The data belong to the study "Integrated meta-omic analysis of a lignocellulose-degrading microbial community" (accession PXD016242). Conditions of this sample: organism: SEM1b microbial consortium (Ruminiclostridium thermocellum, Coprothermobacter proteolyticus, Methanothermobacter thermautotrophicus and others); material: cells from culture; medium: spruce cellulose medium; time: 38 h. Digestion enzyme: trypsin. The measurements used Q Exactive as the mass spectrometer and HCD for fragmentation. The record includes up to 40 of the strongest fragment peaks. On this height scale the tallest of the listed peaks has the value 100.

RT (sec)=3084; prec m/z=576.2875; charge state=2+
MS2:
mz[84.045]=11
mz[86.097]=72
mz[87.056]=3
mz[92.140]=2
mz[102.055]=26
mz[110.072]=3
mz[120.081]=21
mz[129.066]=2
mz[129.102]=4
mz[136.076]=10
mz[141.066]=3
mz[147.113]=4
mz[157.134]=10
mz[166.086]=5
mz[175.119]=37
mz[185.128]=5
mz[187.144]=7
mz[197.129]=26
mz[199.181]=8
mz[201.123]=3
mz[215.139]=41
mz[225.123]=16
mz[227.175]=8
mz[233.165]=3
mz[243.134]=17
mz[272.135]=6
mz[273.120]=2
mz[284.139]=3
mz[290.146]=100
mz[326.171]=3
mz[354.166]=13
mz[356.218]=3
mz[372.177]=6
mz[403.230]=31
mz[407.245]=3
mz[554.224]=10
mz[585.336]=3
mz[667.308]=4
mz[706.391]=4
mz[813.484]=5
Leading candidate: ELELLC(triox)LDR - strong, 90%
Modified residues: trioxidation on C6
Elemental formula: C47H82N12O19S
Monoisotopic mass: 1150.5540 Da
Precursor error: +5.6 ppm
Bonds covered: 7 of 8
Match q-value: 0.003
Neutral mass: 1150.560 Da
Interpreted peaks: 290.146 (y2); 86.097 (Imm-L/I); 215.139 (a2); 175.119 (y1); 403.230 (y3); 102.055 (a1); 243.134 (b2); 225.123 (b2-H2O); 354.166 (b3-H2O); 84.045 (Imm-E-H2O); 554.224 (y4); 227.175 (int(LL)); 199.181 (int(LL-CO)); 372.177 (b3); 272.135 (y2-H2O); 667.308 (y5); 356.218 (int(LEL)); 273.120 (y2-NH3)